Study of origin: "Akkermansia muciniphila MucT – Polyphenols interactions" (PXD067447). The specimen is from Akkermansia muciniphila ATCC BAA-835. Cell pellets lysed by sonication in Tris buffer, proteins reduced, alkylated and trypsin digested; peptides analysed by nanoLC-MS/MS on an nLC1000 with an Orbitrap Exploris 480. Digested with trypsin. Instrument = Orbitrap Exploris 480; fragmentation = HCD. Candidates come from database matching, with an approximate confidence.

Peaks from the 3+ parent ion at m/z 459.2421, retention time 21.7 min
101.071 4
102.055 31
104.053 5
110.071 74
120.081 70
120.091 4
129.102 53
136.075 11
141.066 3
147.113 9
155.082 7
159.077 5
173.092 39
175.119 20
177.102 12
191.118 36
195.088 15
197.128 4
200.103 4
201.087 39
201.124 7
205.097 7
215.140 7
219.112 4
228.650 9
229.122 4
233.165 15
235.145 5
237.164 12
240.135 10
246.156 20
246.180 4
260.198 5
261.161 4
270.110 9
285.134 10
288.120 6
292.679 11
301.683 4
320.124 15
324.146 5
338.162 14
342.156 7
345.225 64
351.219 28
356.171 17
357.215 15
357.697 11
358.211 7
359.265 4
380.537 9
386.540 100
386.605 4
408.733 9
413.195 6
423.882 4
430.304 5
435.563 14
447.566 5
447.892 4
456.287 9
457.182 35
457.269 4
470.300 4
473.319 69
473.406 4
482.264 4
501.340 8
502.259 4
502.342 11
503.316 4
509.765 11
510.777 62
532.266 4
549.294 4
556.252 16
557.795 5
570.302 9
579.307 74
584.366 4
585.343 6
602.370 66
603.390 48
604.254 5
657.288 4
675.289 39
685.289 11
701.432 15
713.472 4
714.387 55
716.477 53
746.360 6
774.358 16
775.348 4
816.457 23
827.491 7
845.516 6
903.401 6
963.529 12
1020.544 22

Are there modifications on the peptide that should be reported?
No, none to report.

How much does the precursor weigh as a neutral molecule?
1374.704 Da = 3 × (m/z − 1.00728).

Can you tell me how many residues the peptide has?
It has 12 residues.

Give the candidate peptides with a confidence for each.
AFHGFDVEKVAR
Reliability: 0.99

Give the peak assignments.
immonium E = 102.055 | immonium H = 110.071 | immonium F = 120.081 | y1 = 175.119 | int. GF-CO = 177.102 | a2 = 191.118 | int. HG = 195.088 | int. GF = 205.097 | b2 = 219.112 | y4-NH3 2+ = 228.650 | y4 2+ = 237.164 | y2 = 246.156 | int. FH = 285.134 | y5-H2O 2+ = 292.679 | y5 2+ = 301.683 | int. GFD = 320.124 | b3-H2O = 338.162 | int. FHG = 342.156 | y3 = 345.225 | y6 2+ = 351.219 | b3 = 356.171 | int. VEK = 357.215 | y10 3+ = 386.540 | y7 2+ = 408.733 | b4 = 413.195 | y11 3+ = 435.563 | int. HGFD = 457.182 | y4 = 473.319 | y8 2+ = 482.264 | y9-NH3 2+ = 502.259 | y9 2+ = 510.777 | y10-H2O 2+ = 570.302 | y10 2+ = 579.307 | b6 = 675.289 | y6 = 701.432 | a7 = 746.360 | b7 = 774.358 | y7 = 816.457 | b8 = 903.401 | y8 = 963.529 | y9 = 1020.544